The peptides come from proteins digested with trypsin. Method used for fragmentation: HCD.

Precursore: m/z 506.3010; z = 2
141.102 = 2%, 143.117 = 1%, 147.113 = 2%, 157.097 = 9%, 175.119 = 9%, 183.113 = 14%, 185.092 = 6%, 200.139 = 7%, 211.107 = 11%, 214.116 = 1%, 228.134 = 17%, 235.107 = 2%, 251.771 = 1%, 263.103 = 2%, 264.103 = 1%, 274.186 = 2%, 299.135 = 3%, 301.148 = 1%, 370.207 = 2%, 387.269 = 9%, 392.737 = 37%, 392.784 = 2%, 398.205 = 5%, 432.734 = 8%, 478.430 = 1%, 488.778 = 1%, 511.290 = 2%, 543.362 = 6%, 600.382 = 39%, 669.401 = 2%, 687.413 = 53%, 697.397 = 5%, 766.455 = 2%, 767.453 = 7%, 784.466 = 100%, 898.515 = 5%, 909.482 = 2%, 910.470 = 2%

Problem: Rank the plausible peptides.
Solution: INPSGGVIVR
P(correct): 99%
Alternatives: none found

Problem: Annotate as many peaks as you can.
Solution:
175.119 → y1 +R
274.186 → y2 +V
387.269 → y3 +I
543.362 → y5 +GV
600.382 → y6 +G
687.413 → y7 +S
784.466 → y8 +P
392.737 → y8^2
898.515 → y9 +N
228.134 → b2 +IN
669.401 → y7-H2O
766.455 → y8-H2O
211.107 → b2-NH3
200.139 → a2
157.097 → int(GV)
185.092 → int(PS)
214.116 → int(GGV)
299.135 → int(NPS)
301.148 → int(SGGV)
398.205 → int(PSGGV)
511.290 → int(PSGGVI)

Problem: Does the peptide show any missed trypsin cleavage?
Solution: No site was missed.

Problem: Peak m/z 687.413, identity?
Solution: That's y7 at m/z 687.413, in other words the last 7 residues (SGGVIVR), charge 1+.